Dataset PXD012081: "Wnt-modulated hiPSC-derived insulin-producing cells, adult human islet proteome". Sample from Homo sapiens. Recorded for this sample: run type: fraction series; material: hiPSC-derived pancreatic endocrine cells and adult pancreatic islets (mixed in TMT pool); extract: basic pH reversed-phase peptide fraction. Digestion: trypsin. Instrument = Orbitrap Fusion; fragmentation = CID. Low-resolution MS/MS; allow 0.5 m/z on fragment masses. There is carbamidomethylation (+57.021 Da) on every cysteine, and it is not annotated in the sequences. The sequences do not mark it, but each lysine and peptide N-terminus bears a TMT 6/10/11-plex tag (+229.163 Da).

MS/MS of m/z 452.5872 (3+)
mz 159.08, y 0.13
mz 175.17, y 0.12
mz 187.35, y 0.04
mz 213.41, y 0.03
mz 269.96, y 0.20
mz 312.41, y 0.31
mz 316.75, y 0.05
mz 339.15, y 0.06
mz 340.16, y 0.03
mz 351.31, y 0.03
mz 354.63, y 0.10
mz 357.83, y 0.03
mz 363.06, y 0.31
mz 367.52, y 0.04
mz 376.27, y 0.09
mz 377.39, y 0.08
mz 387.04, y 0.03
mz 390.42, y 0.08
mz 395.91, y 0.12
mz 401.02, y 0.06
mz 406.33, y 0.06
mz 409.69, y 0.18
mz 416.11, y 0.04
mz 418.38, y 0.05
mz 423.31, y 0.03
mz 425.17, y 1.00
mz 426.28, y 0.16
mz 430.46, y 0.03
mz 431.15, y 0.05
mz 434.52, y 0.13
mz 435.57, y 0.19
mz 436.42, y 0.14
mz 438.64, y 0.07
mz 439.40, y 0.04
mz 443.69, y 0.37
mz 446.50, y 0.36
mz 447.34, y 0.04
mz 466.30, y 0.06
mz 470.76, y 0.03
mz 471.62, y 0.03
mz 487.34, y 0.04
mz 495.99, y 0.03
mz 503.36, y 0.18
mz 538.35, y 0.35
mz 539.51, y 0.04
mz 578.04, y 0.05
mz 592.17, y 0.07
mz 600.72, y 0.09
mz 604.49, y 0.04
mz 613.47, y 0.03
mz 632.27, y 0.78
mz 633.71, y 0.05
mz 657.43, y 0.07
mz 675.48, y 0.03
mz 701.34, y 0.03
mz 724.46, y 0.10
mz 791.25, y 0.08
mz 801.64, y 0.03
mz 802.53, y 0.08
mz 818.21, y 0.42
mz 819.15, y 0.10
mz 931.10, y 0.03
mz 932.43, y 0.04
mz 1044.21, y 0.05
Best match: CLEWLIHR 99%
Chemical formula: C59[13C]4H99N16[15N]O14S
Calculated monoisotopic mass: 1354.7383 Da
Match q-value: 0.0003
Protein match: HEAT repeat-containing protein 1 (HEATR1, Q9H583)
Position in protein: 113-120
Precursor neutral mass: 1354.740 Da
Peak assignments: [(425.17, "y3"), (632.27, "b3"), (818.21, "b4"), (446.50, "precursor-H2O^3"), (538.35, "y4"), (312.41, "y2"), (363.06, "y5^2"), (269.96, "y4^2"), (409.69, "b4^2"), (503.36, "b2"), (426.28, "y3 M+1"), (159.08, "immonium W"), (175.17, "y1"), (724.46, "y5"), (819.15, "b4 M+1"), (466.30, "b5^2"), (604.49, "a3"), (539.51, "y4 M+1")]